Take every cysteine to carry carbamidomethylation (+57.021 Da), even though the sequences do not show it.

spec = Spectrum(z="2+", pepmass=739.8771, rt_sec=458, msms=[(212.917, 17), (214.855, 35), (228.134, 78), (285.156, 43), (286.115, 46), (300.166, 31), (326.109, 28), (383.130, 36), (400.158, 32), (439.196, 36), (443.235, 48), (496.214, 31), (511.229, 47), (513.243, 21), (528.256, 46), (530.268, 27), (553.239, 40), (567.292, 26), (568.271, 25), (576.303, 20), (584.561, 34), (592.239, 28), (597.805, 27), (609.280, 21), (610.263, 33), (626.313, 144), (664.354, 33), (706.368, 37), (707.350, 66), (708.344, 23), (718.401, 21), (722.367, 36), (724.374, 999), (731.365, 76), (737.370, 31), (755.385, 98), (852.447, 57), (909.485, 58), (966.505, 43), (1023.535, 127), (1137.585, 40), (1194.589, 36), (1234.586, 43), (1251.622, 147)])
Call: GK(+42.01)GGNGGGKPPSGPNR
Confidence: 95%
Modified residues: acetylation on K2 | Chemical formula: C60H99N23O21 | Precursor mass error: +0.7 ppm | Bond coverage: 10 of 15 | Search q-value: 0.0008 | Taxon: Homo sapiens | Neutral mass: 1477.740 Da | Stretches of unproven order: G1-K2, G8-K9, G13-R16
Peak annotations:
y4 443.235
y5 +S 530.268
y7 +PP 724.374
y9 +GK 909.485
y10 +G 966.505
y11 +G 1023.535
y12 +N 1137.585
y13 +G 1194.589
y13(2+) 597.805
y14 +G 1251.622
y14(2+) 626.313
b2 +GK(+42.01) 228.134
b3 +G 285.156
b6 +GNG 513.243
b9 +GGK 755.385
b10 +P 852.447
y7-H2O 706.368
y7-NH3 707.350
y14-NH3 1234.586
b5-NH3 439.196
b6-NH3 496.214
b7-NH3 553.239
b8-H2O 609.280
b8-NH3 610.263
b9-H2O 737.370
precursor-NH3(2+) 731.365
int GGNG 286.115
int GGGK 300.166

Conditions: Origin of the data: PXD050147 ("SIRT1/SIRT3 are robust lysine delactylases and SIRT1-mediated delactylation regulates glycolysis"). Origin (species): Homo sapiens. The study asks whether the sirtuins SIRT1 and SIRT3 remove lysine lactylation (Kla) and which proteins they target. Proteins from wild-type, SIRT1 knockout and SIRT3 knockout HepG2 cells were digested, and lactylated or acetylated peptides were enriched with pan-specific antibodies and quantified. Experimental condition: strain: HepG2; material: cells; health: hepatoblastoma; genotype: wild type; extract: lysine acetylation peptide enrichment (pan anti-Kac). Protease: trypsin. MS/MS on Q Exactive HF, fragmentation by HCD.